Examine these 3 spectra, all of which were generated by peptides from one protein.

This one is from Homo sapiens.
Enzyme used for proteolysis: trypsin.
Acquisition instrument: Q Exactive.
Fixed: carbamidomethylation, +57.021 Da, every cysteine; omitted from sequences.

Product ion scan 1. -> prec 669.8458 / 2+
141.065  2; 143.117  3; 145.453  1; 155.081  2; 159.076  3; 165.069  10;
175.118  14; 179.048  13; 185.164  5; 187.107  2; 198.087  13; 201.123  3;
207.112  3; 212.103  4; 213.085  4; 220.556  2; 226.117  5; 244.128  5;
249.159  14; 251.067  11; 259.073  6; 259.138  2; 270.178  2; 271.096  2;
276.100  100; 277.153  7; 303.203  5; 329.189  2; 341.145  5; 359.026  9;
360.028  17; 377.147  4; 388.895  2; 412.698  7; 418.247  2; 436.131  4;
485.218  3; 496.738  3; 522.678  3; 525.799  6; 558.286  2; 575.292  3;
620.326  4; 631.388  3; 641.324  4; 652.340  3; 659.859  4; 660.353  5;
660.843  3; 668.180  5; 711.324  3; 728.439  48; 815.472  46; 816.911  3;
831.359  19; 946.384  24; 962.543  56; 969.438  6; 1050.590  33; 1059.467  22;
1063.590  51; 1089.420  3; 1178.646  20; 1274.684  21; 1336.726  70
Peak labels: y1+ (175.118) | y6+ (631.388) | y7+ (728.439) | y8+ (815.472) | y9+ (962.543) | y10+ (1063.590) | b2+ (276.100) | b3+ (377.147) | b2-CH4SO+ (212.103) | b2-NH3+ (259.073) | precursor-H2O++ (660.843) | int. PAG (226.117)
Leading candidate: M(ox)QTFSPAGSKLR
How sure: firm

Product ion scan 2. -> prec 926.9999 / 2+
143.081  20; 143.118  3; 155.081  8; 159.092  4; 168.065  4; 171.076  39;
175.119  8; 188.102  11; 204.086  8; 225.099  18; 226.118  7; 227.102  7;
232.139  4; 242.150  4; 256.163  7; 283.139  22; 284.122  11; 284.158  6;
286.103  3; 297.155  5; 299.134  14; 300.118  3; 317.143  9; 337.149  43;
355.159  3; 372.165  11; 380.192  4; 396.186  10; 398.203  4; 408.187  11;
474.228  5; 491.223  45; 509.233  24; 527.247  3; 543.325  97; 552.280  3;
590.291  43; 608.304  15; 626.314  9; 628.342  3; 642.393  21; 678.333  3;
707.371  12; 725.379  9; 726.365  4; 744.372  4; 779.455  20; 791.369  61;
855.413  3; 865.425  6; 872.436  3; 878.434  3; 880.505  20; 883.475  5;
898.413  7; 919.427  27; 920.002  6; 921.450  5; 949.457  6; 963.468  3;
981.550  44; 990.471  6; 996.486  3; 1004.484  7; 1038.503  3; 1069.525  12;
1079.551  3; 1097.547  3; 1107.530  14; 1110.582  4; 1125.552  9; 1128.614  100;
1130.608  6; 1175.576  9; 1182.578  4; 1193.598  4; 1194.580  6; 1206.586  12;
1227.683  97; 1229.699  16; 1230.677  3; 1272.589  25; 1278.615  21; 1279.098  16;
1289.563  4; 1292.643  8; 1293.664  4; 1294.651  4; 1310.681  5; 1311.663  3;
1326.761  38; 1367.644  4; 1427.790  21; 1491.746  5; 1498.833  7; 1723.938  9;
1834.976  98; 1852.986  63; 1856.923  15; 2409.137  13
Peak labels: y1+ (175.119) | y2+ (232.139) | y5+ (543.325) | y6+ (642.393) | y7+ (779.455) | y8+ (880.505) | y9+ (981.550) | y10+ (1128.614) | y11+ (1227.683) | y12+ (1326.761) | y13+ (1427.790) | y14+ (1498.833) | y16+ (1723.938) | b2+ (227.102) | b3+ (355.159) | b5+ (527.247) | b6+ (626.314) | b7+ (725.379) | b8+ (872.436) | b12+ (1310.681) | b3-H2O+ (337.149) | b4-H2O+ (408.187) | b5-H2O+ (509.233) | b6-H2O+ (608.304) | b7-H2O+ (707.371) | b8-NH3+ (855.413) | b11-H2O+ (1193.598) | b11-NH3+ (1194.580) | b12-H2O+ (1292.643) | b12-NH3+ (1293.664) | b14-NH3+ (1491.746) | precursor+ (1852.986) | int. PQ (226.118) | int. PQA (297.155) | int. PQAT (398.203)
Leading candidate: EPQATVVFTTHVPTLGR
How sure: firm

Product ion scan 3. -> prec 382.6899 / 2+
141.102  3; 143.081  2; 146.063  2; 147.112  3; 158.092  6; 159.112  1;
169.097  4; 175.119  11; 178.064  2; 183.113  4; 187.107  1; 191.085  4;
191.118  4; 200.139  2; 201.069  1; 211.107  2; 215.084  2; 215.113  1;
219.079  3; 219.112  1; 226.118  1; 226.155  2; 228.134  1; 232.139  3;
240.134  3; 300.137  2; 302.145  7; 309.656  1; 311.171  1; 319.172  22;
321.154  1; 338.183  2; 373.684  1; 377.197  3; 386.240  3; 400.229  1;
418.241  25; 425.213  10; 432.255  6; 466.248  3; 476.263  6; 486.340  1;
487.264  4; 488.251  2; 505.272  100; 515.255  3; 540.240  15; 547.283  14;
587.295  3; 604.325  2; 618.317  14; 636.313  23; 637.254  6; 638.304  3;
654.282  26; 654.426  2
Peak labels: y1+ (175.119) | y2+ (232.139) | y3+ (319.172) | y4+ (418.241) | y5+ (505.272) | y6+ (636.313) | y1-NH3+ (158.092) | y2-NH3+ (215.113) | y3-NH3+ (302.145) | y4-H2O+ (400.229) | y5-H2O+ (487.264) | y5-NH3+ (488.251) | y6-H2O++ (309.656) | precursor-H2O++ (373.684) | int. SV-CO (159.112) | int. SV-H2O (169.097) | int. SV (187.107) | int. MS-CO (191.085) | int. MS-H2O (201.069) | int. MS (219.079)
Leading candidate: GAMSVSGR
How sure: firm

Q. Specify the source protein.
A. Laminin subunit alpha-5 (LAMA5, O15230).